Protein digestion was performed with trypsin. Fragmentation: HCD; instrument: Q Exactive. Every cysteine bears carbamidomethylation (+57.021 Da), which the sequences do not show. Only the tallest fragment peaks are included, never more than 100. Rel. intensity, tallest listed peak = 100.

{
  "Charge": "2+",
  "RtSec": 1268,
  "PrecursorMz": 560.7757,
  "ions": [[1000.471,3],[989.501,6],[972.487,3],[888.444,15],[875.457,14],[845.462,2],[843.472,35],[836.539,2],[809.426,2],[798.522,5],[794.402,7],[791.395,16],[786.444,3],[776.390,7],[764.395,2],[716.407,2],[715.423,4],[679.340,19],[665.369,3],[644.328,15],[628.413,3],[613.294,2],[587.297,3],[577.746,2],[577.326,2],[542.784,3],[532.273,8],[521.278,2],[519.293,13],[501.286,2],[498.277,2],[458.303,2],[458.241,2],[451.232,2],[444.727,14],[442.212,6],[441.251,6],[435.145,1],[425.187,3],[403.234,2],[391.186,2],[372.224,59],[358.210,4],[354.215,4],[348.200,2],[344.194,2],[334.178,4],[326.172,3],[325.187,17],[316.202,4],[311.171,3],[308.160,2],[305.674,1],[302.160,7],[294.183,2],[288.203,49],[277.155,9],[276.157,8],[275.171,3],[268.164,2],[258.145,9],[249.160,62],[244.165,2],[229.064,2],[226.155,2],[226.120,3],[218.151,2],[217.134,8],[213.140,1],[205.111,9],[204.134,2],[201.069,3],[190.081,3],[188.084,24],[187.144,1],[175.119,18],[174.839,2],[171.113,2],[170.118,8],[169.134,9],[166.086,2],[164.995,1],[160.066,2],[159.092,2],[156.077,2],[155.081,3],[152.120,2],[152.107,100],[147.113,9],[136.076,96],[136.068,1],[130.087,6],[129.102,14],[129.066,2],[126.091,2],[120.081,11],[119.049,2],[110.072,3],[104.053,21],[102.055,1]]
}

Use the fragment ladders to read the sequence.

The precursor sits at m/z 560.7757 with charge 2+, so the neutral mass is 1119.537 Da.

y-ion ladder, read starting at the C-terminus, from H2O plus a proton (19.018):
y1 175.119: +156.101 = R
y2 288.203: +113.084 = L/I
y3 403.234: +115.031 = D
y4 532.273: +129.039 = E
y5 679.340: +147.067 = F
y(n) 875.457: +196.117 = a gap that could be P + V
y(n) 989.501: +114.044 = N
Whole peptide (MH+) minus the last y ion: 131.04 = M

Reading, N- to C-terminus: MN(196.117 Da)FEDLR (unresolved stretches are given as masses). I and L are not distinguished.

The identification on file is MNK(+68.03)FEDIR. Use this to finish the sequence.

196.117 Da is K(+68.03), whose residues add up to 196.121.
Peptide mass: 1119.538 Da (calculated).

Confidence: 0.99
Marked peaks:
| m/z | ion |
|---|---|
| 102.055 | imm E |
| 104.053 | imm M |
| 120.081 | imm F |
| 175.119 | y1 |
| 229.064 | b2-NH3 |
| 288.203 | y2 |
| 403.234 | y3 |
| 425.187 | b3-NH3 |
| 442.212 | b3 |
| 532.273 | y4 |
| 679.340 | y5 |
| 875.457 | y6 |
| 972.487 | y7-NH3 |
| 989.501 | y7 |